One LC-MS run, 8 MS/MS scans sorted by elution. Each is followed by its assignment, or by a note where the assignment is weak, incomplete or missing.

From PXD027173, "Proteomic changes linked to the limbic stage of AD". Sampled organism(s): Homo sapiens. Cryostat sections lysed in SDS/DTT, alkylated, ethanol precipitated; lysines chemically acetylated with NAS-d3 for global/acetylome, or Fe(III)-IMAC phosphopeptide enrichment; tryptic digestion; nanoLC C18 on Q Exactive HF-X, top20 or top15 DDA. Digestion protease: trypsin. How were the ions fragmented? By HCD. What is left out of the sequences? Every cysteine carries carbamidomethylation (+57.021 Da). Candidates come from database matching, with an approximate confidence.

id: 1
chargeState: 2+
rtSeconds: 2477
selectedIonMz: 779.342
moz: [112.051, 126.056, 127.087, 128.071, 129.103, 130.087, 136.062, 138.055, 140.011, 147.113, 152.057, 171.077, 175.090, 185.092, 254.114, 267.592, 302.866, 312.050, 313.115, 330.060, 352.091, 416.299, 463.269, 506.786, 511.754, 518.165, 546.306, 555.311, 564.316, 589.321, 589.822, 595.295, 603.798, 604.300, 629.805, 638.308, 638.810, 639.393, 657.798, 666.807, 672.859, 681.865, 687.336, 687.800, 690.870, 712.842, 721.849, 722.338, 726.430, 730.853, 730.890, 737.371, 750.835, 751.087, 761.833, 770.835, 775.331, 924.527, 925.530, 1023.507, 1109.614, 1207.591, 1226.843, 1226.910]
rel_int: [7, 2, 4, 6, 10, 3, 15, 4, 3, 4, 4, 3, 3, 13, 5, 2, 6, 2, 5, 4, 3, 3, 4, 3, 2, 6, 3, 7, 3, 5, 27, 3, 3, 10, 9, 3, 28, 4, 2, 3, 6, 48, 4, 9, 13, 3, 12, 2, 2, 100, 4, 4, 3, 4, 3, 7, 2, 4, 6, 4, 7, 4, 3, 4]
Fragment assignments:
- y(1) +K, 147.113
- y(3) +LR, 416.299
- y(6) +PGS[+79.9663], 737.371
- y(9) 2+ +PTS, 511.754
- y(11) 2+ +PS, 603.798
- b(2) +SP, 185.092
- b(3) +S[+79.9663], 352.091
- y(1)-H2O, 129.103
- y(1)-NH3, 130.087
- y(6)-H3PO4, 639.393
- y(7)-H3PO4, 726.430
- y(9)-H3PO4, 924.527
- y(12)-H3PO4 2+, 638.308
- b(3)-H3PO4, 254.114
- b(5)-H2O, 518.165
ID: SPS[+79.9663]PSPTSPGS[+79.9663]LRK, probability 85% or anything else, probability 15%
PTMs: phosphorylation on S3 and phosphorylation on S11; Formula: C59H102N18O27P2; Monoisotopic mass: 1556.6637 Da; Organism: Homo sapiens

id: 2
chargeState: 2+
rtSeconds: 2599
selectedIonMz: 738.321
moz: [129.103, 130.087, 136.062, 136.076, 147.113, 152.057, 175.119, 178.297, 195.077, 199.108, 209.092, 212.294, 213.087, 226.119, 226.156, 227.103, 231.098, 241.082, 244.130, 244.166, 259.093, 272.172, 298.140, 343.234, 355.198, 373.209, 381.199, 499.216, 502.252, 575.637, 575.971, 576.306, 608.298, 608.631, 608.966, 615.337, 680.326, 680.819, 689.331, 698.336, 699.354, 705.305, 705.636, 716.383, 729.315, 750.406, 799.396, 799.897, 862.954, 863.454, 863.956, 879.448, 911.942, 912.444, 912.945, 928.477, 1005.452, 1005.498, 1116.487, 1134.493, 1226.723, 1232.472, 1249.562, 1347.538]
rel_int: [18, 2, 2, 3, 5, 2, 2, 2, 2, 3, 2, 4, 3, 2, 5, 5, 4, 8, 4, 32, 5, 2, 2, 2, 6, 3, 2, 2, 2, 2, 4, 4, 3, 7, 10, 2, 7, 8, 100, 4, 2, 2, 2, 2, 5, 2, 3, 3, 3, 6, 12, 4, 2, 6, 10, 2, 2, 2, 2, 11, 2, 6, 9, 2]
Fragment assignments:
- y(1) +K, 147.113
- y(2) +P, 244.166
- y(3) +E, 373.209
- y(4) +E, 502.252
- y(5) +L, 615.337
- y(6) +T, 716.383
- y(7) +Y, 879.448
- y(11), 1347.538
- b(2) +KD, 244.130
- b(10), 1232.472
- y(1)-H2O, 129.103
- y(1)-NH3, 130.087
- y(2)-H2O, 226.156
- y(3)-H2O, 355.198
- y(6)-NH3, 699.354
- y(9)-H3PO4, 1005.498
- y(11)-H3PO4, 1249.562
- b(2)-H2O, 226.119
- b(2)-NH3, 227.103
- b(5)-H3PO4, 499.216
- b(9)-H3PO4, 1005.452
- b(10)-H3PO4, 1134.493
- p-H3PO4 2+, 689.331
- p-H2O 2+, 729.315
- EE-CO internal, 231.098
- EE-H2O internal, 241.082
- EE internal, 259.093
- Imm-Y, 136.076
ID: KDEGS[+79.9663]YTLEEPK, probability 99%
PTMs: phosphorylation on S5; Formula: C60H95N14O27P; Monoisotopic mass: 1474.6229 Da; Organism: Homo sapiens

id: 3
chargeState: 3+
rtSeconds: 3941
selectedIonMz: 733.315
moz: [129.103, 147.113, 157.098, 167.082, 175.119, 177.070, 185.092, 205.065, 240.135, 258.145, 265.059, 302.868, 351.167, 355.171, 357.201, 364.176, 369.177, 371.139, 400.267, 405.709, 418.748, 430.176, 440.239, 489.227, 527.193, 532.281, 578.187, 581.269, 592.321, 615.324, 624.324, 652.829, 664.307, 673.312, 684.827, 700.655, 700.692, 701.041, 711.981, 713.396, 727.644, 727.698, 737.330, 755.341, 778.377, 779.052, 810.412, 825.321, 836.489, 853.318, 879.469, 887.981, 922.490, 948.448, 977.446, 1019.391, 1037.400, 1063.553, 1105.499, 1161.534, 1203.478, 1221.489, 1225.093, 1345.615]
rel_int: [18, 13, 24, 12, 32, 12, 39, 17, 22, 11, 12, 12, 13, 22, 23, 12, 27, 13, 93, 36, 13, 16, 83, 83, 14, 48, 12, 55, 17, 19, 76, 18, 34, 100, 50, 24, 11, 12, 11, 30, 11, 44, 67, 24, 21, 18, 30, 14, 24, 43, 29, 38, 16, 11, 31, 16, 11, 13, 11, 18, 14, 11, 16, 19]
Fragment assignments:
- y(1) +R, 175.119
- y(3) +PK, 400.267
- y(6) +PTD, 713.396
- y(6) 2+, 357.201
- y(8) +PS[+79.9663], 977.446
- y(8) 2+, 489.227
- y(10) +PS, 1161.534
- y(10) 2+, 581.269
- y(12) +PS, 1345.615
- y(12) 2+, 673.312
- y(14) 2+ +PI, 778.377
- b(2) +M[+15.9949]G, 205.065
- b(8), 853.318
- b(10) +PS, 1037.400
- b(12) +PS, 1221.489
- y(8)-H3PO4, 879.469
- y(8)-H3PO4 2+, 440.239
- y(10)-H3PO4, 1063.553
- y(10)-H3PO4 2+, 532.281
- y(12)-H3PO4 2+, 624.324
- y(12)-H2O 2+, 664.307
- y(18)-H3PO4 2+, 948.448
- b(4)-H2O, 371.139
- b(8)-H3PO4, 755.341
- b(10)-H2O, 1019.391
- b(12)-H2O, 1203.478
- a(2), 177.070
- a(8), 825.321
- p-H3PO4 3+, 700.655
- p-CH4SO 3+, 711.981
- p-NH3 3+, 727.644
- PS-CO internal, 157.098
- PS-H2O internal, 167.082
- PS internal, 185.092
- S[+79.9663]P internal, 265.059
- PSPS internal, 369.177
- PS[+79.9663]PTD internal, 578.187
ID: M[+15.9949]GPSSS[+79.9663]PIPSPSPS[+79.9663]PTDPKR, probability 45% or M[+15.9949]GPS[+79.9663]SSPIPSPSPS[+79.9663]PTDPKR, probability 30% or M[+15.9949]GPSS[+79.9663]SPIPSPSPS[+79.9663]PTDPKR, probability 15%
Organism: Homo sapiens

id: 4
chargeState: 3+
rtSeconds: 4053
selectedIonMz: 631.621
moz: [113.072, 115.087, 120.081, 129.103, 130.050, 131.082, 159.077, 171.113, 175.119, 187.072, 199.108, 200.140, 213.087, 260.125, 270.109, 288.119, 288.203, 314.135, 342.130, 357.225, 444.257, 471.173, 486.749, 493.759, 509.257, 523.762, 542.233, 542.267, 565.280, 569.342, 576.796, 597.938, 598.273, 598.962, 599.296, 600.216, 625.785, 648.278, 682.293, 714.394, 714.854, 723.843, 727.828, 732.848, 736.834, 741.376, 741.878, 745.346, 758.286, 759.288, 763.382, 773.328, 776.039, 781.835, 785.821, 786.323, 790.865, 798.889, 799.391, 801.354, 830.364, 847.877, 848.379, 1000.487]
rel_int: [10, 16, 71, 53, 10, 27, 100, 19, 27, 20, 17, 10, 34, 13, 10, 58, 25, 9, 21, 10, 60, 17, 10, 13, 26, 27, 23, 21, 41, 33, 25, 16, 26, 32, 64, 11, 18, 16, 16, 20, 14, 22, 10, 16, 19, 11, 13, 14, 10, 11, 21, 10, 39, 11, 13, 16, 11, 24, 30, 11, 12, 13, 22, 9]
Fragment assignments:
- y(1) +R, 175.119
- y(4) 2+ +SPC, 260.125
- y(5) +E, 648.278
- y(8) 2+ +PLK, 493.759
- y(10) 2+ +PS[+79.9663], 625.785
- y(14) 2+, 847.877
- y(15) 3+ +P, 597.938
- b(2) +TP, 199.108
- b(3) +D, 314.135
- y(10)-H3PO4 2+, 576.796
- y(13)-H3PO4 2+, 741.376
- y(14)-H3PO4 2+, 798.889
- a(2), 171.113
- p-H3PO4 3+, 598.962
- y(15) 3+ M+1, 598.273
- p-H3PO4 3+ M+1, 599.296
- y(13)-H3PO4 2+ M+1, 741.878
- y(14)-H3PO4 2+ M+1, 799.391
- y(14) 2+ M+1, 848.379
ID: TPDSLEPS[+79.9663]PLKESPCR, probability 90%
PTMs: phosphorylation on S8; Formula: C76H126N21O31PS; Monoisotopic mass: 1891.8387 Da; Organism: Homo sapiens

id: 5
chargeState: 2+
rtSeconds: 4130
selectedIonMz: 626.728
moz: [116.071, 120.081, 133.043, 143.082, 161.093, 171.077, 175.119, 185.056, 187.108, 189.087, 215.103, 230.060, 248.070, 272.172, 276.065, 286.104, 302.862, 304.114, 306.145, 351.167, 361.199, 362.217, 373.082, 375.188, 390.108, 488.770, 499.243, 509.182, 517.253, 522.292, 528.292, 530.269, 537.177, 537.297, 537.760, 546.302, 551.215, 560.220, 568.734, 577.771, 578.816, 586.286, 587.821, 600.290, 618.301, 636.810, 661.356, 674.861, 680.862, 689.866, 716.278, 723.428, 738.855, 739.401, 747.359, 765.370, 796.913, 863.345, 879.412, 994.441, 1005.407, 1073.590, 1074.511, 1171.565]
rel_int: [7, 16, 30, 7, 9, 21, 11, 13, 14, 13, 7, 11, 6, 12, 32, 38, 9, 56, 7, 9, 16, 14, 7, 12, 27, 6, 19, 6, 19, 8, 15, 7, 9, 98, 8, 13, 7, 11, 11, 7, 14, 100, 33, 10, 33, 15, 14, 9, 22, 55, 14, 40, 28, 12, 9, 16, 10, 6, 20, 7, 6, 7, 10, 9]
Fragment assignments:
- y(1) +R, 175.119
- y(2) +W, 361.199
- y(5) +TSS[+79.9663], 716.278
- y(6) +F, 863.345
- b(2) +CD, 276.065
- b(3) +N, 390.108
- b(4) +F, 537.177
- y(4)-H3PO4, 517.253
- y(5)-H3PO4, 618.301
- y(6)-H3PO4, 765.370
- y(7)-H3PO4, 879.412
- y(8)-H3PO4, 994.441
- b(3)-NH3, 373.082
- a(1), 133.043
- a(2), 248.070
- a(4), 509.182
- Imm-F, 120.081
ID: CDNFTSS[+79.9663]WR, probability 65% or CDNFTS[+79.9663]SWR, probability 35%
Organism: Homo sapiens

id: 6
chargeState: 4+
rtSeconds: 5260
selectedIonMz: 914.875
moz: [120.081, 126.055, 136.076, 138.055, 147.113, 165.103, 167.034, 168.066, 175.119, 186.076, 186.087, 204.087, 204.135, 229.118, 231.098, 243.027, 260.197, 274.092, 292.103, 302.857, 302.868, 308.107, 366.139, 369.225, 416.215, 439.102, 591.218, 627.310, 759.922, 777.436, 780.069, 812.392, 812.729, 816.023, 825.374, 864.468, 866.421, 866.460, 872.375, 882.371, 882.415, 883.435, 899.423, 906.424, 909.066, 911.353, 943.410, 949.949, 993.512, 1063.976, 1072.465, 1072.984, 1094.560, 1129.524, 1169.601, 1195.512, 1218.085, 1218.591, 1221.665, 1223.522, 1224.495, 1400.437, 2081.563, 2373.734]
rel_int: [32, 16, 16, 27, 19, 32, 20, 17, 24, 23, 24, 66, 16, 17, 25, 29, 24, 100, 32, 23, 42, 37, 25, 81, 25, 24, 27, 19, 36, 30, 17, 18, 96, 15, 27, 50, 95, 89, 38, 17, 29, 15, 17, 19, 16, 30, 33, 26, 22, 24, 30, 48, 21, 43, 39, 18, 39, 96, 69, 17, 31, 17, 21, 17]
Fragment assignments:
- y(1) +K, 147.113
- y(2) +L, 260.197
- y(7), 777.436
- y(8) +S, 864.468
- y(9) +E, 993.512
- y(10) +T, 1094.560
- b(11), 1400.437
- y(19)-NH3 2+, 1063.976
ID: ESES[+79.9663]DQEQEEEIDMTSEKNDETESTETSVLK, probability 50% or ES[+79.9663]ESDQEQEEEIDMTSEKNDETESTETSVLK, probability 35% or anything else, probability 15%
Organism: Homo sapiens

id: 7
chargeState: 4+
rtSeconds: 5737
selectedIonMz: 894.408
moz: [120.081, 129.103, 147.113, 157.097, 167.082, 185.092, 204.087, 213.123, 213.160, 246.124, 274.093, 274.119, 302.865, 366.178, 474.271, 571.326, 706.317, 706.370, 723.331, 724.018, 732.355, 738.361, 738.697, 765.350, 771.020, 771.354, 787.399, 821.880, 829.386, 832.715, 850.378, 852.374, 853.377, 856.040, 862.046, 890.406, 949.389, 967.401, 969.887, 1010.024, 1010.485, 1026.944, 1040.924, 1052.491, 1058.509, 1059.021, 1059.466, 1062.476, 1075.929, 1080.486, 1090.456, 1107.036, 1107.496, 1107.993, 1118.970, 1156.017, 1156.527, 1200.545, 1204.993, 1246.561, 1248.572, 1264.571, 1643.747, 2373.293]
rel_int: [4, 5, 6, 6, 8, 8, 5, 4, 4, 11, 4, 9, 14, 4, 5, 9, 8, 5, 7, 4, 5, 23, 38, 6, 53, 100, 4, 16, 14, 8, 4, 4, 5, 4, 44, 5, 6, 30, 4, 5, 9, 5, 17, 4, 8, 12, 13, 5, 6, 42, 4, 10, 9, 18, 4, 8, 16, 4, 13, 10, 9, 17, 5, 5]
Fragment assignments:
- y(1) +K, 147.113
- y(14) 2+, 821.880
- y(18) 3+, 706.317
- y(19) 2+ +P, 1107.496
- y(20) 2+ +P, 1156.017
- y(20) 3+, 771.020
- b(3) +EVH, 366.178
- b(6) +DEL, 723.331
- b(7) +E, 852.374
- b(8) +D, 967.401
- b(9) +L, 1080.486
- b(11) +PS, 1264.571
- y(1)-H2O, 129.103
- y(19)-H3PO4 2+, 1058.509
- y(20)-H3PO4 2+, 1107.036
- b(8)-H2O, 949.389
- b(9)-H2O, 1062.476
- b(11)-H2O, 1246.561
- a(9), 1052.491
- y(20) 3+ M+1, 771.354
- y(19) 2+ M+1, 1107.993
- y(20) 2+ M+1, 1156.527
ID: EVHDELEDLPSPPPPLS[+79.9663]PPPTTS[+79.9663]PHKQTEDK, probability 65% or EVHDELEDLPSPPPPLS[+79.9663]PPPTT[+79.9663]SPHKQTEDK, probability 15% or EVHDELEDLPSPPPPLS[+79.9663]PPPT[+79.9663]TSPHKQTEDK, probability 5% or anything else, probability 15%
Organism: Homo sapiens

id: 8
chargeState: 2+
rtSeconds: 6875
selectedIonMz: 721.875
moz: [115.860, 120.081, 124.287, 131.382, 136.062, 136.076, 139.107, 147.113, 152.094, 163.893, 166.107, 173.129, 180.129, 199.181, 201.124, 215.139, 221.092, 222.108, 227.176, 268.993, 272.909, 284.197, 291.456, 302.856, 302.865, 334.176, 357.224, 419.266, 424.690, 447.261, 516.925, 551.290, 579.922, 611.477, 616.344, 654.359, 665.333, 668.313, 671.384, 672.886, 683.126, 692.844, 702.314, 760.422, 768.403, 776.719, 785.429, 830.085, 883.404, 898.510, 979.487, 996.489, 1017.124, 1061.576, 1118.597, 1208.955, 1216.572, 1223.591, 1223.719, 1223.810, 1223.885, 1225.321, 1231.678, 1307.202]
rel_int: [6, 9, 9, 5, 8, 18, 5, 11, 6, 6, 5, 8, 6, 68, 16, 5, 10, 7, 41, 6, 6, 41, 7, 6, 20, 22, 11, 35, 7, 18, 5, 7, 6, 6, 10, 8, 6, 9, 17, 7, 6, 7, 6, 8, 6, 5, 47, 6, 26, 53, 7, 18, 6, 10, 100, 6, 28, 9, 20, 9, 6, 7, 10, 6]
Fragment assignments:
- y(5), 668.313
- y(7) +NT, 883.404
- y(8) +L, 996.489
- y(10) +GY, 1216.572
- y(11) 2+ +L, 665.333
- b(2) +IL, 227.176
- b(3) +G, 284.197
- b(4) +Y, 447.261
- y(3)-H3PO4, 357.224
- y(6)-H3PO4, 671.384
- y(7)-H3PO4, 785.429
- y(8)-H3PO4, 898.510
- y(9)-H3PO4, 1061.576
- y(10)-H3PO4, 1118.597
- y(11)-H3PO4, 1231.678
- y(11)-H3PO4 2+, 616.344
- a(2), 199.181
- a(4), 419.266
- p-H3PO4 2+, 672.886
- GY internal, 221.092
- LGY internal, 334.176
- Imm-Y, 136.076
ID: ILGYLNTNVLS[+79.9663]R, probability 99%
PTMs: phosphorylation on S11; Formula: C61H104N17O21P; Monoisotopic mass: 1441.7330 Da; Organism: Homo sapiens